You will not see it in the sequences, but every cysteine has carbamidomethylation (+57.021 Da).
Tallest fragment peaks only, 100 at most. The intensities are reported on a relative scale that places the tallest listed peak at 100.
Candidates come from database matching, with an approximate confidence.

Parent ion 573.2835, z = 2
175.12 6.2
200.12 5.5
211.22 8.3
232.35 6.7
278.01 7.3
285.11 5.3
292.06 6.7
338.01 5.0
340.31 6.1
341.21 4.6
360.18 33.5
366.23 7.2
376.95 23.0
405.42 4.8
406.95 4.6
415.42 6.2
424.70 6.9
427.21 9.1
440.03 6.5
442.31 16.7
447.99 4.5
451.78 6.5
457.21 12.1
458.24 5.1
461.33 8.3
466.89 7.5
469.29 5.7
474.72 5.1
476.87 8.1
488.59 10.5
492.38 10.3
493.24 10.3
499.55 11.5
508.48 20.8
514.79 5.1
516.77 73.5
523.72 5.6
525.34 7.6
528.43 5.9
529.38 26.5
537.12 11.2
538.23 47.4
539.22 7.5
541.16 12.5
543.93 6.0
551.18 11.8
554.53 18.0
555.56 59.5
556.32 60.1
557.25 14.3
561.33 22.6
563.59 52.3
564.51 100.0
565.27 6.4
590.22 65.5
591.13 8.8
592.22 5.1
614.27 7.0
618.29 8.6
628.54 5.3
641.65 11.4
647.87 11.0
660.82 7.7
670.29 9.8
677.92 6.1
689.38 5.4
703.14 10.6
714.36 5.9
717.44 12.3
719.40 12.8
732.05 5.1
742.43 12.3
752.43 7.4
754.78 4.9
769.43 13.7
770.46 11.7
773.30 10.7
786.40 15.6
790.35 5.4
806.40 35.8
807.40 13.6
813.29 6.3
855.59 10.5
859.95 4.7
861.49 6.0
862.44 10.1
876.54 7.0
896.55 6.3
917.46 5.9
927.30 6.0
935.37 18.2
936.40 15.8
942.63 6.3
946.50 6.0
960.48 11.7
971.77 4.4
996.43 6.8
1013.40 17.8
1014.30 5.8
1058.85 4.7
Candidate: LPESFPDNAR
Conf.: 99%
Modified residues: none; Elemental formula: C50H76N14O17; Explained intensity: 31%; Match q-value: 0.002; Protein match: uracil phosphoribosyltransferase (KP509_11G004700, A0A8T2TLZ7); Species: Ceratopteris richardii; Precursor neutral mass: 1144.552 Da; Stretches of unproven order: F5-D7, N8-A9
Matched peaks:
* 564.51 = precursor-H2O^2+
* 516.77 = y(9)^2+
* 556.32 = b(5)-H2O
* 806.40 = y(7)
* 360.18 = y(3)
* 935.37 = y(8)
* 786.40 = b(7)
* 557.25 = b(5)-H2O M+1
* 807.40 = y(7) M+1
* 719.40 = y(6)
* 457.21 = y(4)-H2O
* 427.21 = b(4)
* 211.22 = b(2)
* 175.12 = y(1)
* 340.31 = b(3)
* 917.46 = y(8)-H2O

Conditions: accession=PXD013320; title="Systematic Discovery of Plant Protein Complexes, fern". Source species: Ceratopteris richardii. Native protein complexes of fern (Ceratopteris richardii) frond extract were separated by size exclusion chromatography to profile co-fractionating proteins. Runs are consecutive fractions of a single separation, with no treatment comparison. Sample conditions: run type: fraction series; material: frond extract; extract: native extract, size exclusion chromatography. The protease here was trypsin. The measurements were made on Orbitrap Fusion. The fragment scans are low resolution (about ±0.5 m/z).